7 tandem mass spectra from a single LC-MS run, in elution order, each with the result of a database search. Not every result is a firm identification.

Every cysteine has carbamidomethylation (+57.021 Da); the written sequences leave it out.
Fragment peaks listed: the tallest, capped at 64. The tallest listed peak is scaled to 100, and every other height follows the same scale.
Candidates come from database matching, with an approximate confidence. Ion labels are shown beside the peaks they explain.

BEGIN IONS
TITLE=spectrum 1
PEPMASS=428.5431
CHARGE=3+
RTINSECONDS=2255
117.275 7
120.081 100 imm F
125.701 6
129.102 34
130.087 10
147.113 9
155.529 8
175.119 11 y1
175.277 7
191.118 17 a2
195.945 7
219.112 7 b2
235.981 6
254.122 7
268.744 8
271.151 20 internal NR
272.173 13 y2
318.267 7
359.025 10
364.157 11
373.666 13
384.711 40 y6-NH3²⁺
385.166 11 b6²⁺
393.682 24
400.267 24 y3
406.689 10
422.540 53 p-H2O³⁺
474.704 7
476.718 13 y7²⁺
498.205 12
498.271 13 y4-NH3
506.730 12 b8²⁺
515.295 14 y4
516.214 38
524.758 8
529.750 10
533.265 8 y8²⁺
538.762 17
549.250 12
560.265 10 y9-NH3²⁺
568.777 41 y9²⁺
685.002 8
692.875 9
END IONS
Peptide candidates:
  FALENRDKPR and a calcium ion in place of two protons (+37.947 Da), position not fixed by the fragments, fairly high

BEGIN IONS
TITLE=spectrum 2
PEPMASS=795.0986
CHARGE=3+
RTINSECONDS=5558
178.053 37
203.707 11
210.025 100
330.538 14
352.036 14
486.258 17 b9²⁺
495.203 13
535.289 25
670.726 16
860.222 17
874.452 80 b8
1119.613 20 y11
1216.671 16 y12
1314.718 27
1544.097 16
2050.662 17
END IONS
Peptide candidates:
  GVYRFPPGPPPPPGAHDPTVVVK selected as M+2, low

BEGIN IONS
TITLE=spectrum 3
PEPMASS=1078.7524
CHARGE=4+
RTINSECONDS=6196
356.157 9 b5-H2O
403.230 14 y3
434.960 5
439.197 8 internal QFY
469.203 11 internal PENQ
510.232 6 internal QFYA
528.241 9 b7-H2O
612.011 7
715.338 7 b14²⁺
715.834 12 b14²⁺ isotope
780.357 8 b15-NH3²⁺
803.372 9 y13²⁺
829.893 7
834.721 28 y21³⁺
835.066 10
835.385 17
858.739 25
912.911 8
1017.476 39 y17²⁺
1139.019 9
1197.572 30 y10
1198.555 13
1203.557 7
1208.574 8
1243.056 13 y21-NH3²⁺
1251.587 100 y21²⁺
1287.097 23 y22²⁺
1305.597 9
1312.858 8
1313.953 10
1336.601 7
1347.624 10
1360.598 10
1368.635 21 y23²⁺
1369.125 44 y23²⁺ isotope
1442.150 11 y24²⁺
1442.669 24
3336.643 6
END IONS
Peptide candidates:
  GGSATTAEQKQQNQFYAPENQPISMHRN[Deamidated]NISYMADVER, very low
  GGSATTAEQKQQNQFYAPENQPISMHRNN[Deamidated]ISYMADVER, very low

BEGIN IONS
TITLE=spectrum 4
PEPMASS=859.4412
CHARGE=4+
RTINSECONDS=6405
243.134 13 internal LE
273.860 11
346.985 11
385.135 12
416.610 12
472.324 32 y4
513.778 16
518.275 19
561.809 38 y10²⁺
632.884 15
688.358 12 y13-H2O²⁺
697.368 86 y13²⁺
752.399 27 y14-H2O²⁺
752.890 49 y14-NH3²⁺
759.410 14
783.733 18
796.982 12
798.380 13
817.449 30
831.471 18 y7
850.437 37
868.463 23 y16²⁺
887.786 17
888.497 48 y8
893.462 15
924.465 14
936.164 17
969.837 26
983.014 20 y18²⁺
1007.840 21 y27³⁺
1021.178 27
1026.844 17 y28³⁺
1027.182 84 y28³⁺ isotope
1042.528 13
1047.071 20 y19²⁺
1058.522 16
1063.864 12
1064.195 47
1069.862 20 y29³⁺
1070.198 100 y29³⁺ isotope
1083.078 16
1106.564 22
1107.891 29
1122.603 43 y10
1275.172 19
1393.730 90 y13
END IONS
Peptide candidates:
  LLEGDTQEQQQAKTQTIQPSSPHGPFDLAIR selected as M+1, fairly high
Elemental formula: C148H237N43O51
Matched intensity: 60%
Bond coverage: 11 of 30
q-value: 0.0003
Species: Trypanosoma cruzi

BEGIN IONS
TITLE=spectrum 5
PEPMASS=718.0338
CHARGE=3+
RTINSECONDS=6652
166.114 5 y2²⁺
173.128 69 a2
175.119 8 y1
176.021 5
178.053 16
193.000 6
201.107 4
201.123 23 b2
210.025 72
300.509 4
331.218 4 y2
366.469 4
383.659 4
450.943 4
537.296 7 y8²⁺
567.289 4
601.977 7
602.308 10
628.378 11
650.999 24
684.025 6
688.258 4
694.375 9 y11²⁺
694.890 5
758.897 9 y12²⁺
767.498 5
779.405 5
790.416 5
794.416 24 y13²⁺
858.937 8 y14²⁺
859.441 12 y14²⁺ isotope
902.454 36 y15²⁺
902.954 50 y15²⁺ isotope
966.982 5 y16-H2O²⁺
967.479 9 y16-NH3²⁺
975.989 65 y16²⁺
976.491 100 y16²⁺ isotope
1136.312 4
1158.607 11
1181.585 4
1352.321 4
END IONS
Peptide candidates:
  TVFSEAEKADILQCVERR selected as M+1, high
Elemental formula: C91H151N27O31S
Matched intensity: 66%
Bond coverage: 9 of 17
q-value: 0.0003

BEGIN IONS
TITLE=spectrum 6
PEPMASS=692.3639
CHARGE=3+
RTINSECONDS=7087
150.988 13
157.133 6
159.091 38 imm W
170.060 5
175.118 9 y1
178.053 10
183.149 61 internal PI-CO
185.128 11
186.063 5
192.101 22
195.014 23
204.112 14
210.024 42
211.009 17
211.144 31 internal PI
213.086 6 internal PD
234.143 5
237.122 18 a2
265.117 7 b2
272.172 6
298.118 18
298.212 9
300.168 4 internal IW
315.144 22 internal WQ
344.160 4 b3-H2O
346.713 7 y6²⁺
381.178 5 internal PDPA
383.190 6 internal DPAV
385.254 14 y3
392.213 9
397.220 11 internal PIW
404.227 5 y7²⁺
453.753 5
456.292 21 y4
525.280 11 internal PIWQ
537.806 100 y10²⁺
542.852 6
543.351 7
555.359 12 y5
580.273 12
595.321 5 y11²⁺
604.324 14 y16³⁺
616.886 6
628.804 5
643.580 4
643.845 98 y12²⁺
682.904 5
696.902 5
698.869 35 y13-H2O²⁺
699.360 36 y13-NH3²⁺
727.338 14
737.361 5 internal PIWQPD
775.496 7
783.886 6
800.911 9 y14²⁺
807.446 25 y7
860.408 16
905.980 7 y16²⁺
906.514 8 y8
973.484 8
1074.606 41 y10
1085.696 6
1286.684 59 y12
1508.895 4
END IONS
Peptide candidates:
  YTPIWQPDPAVDHVAPLR, high
Elemental formula: C97H143N25O26
Matched intensity: 69%
Bond coverage: 12 of 17
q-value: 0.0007

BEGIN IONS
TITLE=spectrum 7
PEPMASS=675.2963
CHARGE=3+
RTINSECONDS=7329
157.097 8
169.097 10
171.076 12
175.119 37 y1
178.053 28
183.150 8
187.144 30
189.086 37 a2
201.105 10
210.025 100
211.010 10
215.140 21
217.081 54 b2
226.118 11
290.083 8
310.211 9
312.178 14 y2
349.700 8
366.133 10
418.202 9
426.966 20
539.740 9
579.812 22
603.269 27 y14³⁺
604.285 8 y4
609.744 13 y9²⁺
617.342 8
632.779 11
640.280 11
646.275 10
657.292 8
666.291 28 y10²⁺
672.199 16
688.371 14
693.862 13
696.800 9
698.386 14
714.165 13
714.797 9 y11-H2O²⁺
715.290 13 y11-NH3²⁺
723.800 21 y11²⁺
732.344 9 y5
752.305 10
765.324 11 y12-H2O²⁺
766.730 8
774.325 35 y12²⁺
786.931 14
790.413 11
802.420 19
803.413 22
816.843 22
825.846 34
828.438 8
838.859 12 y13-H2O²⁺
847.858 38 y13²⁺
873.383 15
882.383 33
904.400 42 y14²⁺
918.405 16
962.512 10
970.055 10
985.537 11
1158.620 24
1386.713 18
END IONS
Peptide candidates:
  SELFTDIYVGEQYEHR with a calcium ion in place of two protons (+37.947 Da); the site is not settled, fairly high

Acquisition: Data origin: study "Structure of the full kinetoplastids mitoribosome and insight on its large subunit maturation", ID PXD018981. The study covers Leishmania tarentolae and Trypanosoma cruzi cruzi. Digested with trypsin. Run on Q Exactive.